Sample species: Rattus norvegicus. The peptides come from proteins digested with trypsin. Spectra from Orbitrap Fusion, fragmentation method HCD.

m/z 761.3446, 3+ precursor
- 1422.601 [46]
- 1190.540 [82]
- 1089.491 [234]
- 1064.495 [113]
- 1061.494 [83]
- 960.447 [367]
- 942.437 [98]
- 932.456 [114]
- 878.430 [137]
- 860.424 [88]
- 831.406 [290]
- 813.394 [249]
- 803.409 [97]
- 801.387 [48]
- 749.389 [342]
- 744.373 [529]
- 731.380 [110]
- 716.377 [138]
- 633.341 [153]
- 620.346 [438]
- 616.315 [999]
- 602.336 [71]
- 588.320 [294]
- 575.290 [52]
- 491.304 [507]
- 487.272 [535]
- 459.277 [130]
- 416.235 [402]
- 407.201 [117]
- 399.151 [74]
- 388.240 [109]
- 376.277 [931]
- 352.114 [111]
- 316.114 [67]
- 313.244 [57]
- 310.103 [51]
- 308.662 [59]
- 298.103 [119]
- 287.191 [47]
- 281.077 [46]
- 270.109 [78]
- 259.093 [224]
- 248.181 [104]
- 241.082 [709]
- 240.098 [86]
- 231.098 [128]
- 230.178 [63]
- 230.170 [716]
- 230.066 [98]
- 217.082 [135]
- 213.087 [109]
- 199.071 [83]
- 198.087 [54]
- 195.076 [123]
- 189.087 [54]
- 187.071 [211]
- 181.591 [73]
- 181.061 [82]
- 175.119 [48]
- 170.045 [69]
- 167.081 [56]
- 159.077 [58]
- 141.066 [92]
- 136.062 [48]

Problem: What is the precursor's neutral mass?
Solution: Using (m/z − 1.00728) × 3, the mass is 2281.012 Da.

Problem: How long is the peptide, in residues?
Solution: Peptide length = 16 residues.

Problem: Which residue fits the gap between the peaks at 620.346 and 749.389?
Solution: The observed gap, 129.043, agrees with the residue mass of glutamate (E), 129.043.

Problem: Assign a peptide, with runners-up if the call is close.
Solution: [+229.1629]-GEAEQSEEEGEEEEDK[+229.1629]
Assignment confidence: confident, 99%

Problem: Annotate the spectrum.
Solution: 159.077 internal EG-CO; 187.071 internal EG; 189.087 internal SE-CO; 199.071 internal SE-H2O; 217.082 internal SE; 230.170 tag ion; 231.098 internal EE-CO; 241.082 internal EE-H2O; 259.093 internal EE; 287.191 b1; 298.103 internal EEG-H2O; 316.114 internal EEG; 376.277 y1; 388.240 a2; 416.235 b2; 459.277 a3; 487.272 b3; 491.304 y2; 588.320 a4; 602.336 y3-H2O; 616.315 b4; 620.346 y3; 716.377 a5; 731.380 y4-H2O; 744.373 b5; 749.389 y4; 803.409 a6; 813.394 b6-H2O; 831.406 b6; 860.424 y5-H2O; 878.430 y5; 932.456 a7; 942.437 b7-H2O; 960.447 b7; 1061.494 a8; 1064.495 y7; 1089.491 b8

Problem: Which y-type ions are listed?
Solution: y1, y2, y3, y4, y5 and y7.